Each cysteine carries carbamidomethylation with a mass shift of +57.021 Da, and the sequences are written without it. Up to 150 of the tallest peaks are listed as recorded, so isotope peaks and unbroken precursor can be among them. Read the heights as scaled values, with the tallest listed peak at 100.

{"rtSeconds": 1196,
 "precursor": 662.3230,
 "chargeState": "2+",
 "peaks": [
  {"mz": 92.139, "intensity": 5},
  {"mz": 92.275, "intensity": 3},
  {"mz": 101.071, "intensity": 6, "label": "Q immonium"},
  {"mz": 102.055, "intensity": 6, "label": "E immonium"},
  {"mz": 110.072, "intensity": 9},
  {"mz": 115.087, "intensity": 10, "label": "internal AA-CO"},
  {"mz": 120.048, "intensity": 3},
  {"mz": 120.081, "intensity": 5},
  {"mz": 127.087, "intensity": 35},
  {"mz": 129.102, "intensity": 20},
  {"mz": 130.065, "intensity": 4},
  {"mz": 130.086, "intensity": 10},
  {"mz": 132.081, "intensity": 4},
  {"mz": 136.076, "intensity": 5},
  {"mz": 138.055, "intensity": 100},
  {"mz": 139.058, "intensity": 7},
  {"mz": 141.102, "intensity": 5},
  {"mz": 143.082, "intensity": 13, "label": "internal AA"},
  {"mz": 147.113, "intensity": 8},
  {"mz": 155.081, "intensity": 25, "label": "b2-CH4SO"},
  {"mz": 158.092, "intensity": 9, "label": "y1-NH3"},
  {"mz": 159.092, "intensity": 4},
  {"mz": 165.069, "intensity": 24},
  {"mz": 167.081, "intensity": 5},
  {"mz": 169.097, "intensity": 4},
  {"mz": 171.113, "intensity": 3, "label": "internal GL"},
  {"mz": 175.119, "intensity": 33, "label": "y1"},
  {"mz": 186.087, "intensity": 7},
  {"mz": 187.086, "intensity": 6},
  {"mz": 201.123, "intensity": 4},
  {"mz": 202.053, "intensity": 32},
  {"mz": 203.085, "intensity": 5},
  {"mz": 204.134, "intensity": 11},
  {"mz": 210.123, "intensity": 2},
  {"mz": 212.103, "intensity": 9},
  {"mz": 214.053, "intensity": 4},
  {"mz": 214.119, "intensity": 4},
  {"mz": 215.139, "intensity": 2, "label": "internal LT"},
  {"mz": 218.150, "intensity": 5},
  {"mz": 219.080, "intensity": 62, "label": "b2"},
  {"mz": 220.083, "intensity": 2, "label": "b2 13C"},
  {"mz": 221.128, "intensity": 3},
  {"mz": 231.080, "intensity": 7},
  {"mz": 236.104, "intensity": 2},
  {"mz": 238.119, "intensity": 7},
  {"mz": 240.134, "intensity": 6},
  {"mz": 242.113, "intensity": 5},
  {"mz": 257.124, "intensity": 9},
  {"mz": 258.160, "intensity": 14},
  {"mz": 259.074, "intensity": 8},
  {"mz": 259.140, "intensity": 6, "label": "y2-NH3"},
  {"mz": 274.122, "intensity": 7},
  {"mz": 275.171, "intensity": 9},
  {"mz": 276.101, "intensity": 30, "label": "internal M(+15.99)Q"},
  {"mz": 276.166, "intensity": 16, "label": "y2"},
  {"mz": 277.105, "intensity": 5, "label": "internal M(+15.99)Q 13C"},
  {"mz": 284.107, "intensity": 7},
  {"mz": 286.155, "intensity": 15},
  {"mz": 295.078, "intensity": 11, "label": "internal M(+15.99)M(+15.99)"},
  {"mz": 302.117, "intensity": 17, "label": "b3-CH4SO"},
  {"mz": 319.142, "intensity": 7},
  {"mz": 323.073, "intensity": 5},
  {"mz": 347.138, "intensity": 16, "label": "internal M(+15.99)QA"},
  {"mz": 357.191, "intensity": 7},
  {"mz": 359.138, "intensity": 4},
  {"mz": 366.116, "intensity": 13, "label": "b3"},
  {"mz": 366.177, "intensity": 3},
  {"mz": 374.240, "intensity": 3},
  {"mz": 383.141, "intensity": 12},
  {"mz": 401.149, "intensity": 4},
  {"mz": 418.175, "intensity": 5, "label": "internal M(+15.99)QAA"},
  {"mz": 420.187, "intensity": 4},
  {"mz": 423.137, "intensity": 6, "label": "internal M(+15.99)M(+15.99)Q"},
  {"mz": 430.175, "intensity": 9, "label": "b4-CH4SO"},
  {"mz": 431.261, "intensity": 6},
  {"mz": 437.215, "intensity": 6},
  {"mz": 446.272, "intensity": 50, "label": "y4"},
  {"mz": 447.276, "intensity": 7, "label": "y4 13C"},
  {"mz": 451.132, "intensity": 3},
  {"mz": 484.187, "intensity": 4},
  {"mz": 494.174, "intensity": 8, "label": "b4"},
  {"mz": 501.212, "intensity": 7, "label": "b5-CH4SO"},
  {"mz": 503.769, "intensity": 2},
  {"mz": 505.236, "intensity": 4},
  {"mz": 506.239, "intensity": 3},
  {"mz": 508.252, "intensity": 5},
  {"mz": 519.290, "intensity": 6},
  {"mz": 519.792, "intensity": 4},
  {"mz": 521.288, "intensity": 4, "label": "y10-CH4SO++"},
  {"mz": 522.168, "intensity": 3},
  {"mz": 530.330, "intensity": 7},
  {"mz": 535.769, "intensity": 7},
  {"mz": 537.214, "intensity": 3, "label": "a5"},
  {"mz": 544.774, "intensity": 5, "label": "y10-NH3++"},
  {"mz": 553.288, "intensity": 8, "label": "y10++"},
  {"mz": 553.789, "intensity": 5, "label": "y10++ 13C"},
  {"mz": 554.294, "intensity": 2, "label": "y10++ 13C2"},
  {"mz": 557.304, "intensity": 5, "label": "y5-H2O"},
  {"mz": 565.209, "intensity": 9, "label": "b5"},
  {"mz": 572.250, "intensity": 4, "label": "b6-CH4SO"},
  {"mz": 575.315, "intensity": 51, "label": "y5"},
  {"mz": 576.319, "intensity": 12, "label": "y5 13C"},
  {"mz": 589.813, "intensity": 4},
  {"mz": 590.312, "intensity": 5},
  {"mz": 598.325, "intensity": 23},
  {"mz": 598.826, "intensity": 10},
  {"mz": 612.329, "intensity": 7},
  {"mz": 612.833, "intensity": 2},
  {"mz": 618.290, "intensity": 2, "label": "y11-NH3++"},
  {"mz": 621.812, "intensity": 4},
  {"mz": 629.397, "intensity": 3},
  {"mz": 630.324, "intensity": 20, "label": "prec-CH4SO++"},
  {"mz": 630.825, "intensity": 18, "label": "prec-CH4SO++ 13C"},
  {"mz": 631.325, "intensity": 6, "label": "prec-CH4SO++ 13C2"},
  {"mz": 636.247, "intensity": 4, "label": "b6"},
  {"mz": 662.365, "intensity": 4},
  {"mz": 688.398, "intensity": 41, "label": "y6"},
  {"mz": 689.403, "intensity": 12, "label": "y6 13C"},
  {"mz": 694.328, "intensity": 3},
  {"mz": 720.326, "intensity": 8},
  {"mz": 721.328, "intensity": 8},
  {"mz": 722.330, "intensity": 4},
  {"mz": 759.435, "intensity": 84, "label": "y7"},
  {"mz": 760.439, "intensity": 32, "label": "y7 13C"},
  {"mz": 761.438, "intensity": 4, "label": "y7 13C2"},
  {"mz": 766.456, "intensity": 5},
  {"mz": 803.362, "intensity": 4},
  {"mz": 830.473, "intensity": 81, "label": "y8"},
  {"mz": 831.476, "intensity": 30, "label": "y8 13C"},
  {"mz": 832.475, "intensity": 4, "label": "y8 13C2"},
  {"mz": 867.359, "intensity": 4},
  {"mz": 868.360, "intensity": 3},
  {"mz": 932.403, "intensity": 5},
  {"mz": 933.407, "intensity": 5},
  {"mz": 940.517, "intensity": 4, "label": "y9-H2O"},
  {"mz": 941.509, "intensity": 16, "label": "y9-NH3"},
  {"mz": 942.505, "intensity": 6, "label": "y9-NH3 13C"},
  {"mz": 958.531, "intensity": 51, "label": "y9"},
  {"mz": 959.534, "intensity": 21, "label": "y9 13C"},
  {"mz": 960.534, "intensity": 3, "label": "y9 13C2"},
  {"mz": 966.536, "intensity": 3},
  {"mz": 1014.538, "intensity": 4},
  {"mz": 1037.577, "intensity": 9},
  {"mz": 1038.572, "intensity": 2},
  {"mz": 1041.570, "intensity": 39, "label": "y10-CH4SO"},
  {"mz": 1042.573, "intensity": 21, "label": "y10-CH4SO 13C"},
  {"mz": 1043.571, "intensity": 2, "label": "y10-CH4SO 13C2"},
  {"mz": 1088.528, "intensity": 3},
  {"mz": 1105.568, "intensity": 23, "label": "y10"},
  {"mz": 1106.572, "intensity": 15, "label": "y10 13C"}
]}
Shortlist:
1) AM(+15.99)M(+15.99)QAAIEGLTR | very high, 99%
Modified residues: oxidation on M2 and oxidation on M3
Theoretical neutral mass: 1322.6323 Da
Cleavages seen: 9 of 11
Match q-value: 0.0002
Protein match: Orotidine 5'-phosphate decarboxylase (pyrF, C7GD17)
Observed mass: 1322.631 Da
Order not fixed by the main ion series: A1-M2, G9-L10

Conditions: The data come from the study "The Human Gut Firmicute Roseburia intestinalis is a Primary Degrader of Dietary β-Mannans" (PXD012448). The sample was obtained from Roseburia intestinalis L1-82. Conditions of this sample: strain: L1-82; genome: PRJNA30005; medium: YCFA with 0.5% acetylated galactoglucomannan; time: mid-exponential phase. The digesting enzyme was trypsin. Setup: Q Exactive, HCD.